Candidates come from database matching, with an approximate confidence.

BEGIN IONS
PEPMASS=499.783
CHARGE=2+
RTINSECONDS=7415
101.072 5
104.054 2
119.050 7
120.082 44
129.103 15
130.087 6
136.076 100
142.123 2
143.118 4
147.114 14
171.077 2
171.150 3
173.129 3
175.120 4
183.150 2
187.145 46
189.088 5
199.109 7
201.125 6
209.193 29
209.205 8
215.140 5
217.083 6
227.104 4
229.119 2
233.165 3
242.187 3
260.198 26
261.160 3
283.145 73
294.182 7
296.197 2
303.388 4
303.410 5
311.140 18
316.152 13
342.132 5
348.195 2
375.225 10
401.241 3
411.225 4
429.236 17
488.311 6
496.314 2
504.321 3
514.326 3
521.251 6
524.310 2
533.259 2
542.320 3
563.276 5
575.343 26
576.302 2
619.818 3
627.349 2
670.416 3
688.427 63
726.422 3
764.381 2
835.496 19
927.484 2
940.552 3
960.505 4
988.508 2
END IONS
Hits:
1. YFLSLDLK (confidence 0.99)
Modifications: none | Monoisotopic mass: 997.5484 Da | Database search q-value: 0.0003 | Precursor neutral mass: 997.551 Da
Fragment matches:
136.076 Y immonium
283.145 a2
688.427 y6
120.082 F immonium
260.198 y2
575.343 y5
835.496 y7
311.140 b2
429.236 LSLD internal
129.103 y1-H2O
147.114 y1
316.152 SLD internal
375.225 y3
201.125 LS internal
130.087 y1-NH3
488.311 y4
242.187 y2-H2O
670.416 y6-H2O
233.165 FL-CO internal
173.129 LS-CO internal
261.160 FL internal
229.119 LD internal
348.195 FLS internal

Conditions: The specimen is from Drosophila melanogaster. Digest: trypsin. The peptide ions were fragmented by HCD.